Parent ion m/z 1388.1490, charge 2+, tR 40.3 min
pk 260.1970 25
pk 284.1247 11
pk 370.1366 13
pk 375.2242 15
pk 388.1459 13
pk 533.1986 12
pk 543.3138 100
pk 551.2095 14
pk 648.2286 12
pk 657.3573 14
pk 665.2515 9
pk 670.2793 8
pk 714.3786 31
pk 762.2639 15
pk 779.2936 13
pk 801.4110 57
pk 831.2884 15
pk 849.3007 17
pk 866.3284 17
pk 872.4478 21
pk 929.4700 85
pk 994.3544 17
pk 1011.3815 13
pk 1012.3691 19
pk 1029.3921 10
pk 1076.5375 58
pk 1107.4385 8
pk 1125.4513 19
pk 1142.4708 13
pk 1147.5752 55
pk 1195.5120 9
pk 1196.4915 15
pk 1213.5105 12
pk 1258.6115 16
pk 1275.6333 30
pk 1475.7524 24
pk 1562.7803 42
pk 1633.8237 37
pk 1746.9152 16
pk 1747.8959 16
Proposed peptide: SGDGAYNNSYLASSLQAFGASGNPADLK (confidence 99%)
Formula: C119H179N33O44 | Theoretical neutral mass: 2774.2784 Da | Backbone bonds with an ion: 21 of 27 | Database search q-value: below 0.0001 | From protein: TonB-dependent receptor (Celly_1047, F0RES1) | Residues: 685-712 | Taxon: Cellulophaga lytica | Stretches of unproven order: S1-D3, G4-A5, S14-L15, P24-A25, L27-K28
Fragment assignments:
260.1970: y2
284.1247: internal-PAD
370.1366: b5-H2O
375.2242: y3
388.1459: b5
533.1986: b6-H2O
543.3138: y5
551.2095: b6
648.2286: b7-NH3
657.3573: y6
665.2515: b7
714.3786: y7
762.2639: b8-NH3
779.2936: b8
801.4110: y8
849.3007: b9-NH3
866.3284: b9
872.4478: y9
929.4700: y10
1011.3815: b10-H2O
1012.3691: b10-NH3
1029.3921: b10
1076.5375: y11
1125.4513: b11-NH3
1142.4708: b11
1147.5752: y12
1195.5120: b12-H2O
1196.4915: b12-NH3
1213.5105: b12
1258.6115: y25 2+
1275.6333: y13
1475.7524: y15
1562.7803: y16
1633.8237: y17
1746.9152: y18

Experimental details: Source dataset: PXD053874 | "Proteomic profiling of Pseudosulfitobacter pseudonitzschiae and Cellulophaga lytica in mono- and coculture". The study covers Cellulophaga lytica and Pseudosulfitobacter pseudonitzschiae. Recorded for this sample: material: cells from agar colonies; medium: RMAR agar (1.2% agar). The digesting enzyme was trypsin. Note that the data were acquired on Orbitrap Exploris 480 with HCD fragmentation.